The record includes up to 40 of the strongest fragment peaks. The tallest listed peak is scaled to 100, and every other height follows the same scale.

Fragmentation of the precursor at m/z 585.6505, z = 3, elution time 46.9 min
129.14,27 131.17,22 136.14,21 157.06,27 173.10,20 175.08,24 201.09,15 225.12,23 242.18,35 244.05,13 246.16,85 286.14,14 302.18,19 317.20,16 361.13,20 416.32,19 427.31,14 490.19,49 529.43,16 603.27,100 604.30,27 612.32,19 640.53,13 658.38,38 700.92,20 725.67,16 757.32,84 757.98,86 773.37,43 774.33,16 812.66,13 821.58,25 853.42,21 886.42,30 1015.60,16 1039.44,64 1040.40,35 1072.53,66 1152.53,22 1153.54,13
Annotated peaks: nothing assigned
Candidate: unassigned
Observed mass: 1753.930 Da

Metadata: Digestion protease: trypsin. The mass spectrometer used was Orbitrap Fusion, with HCD as the fragmentation method. Fragments were measured at unit resolution, so match them within 0.5 m/z.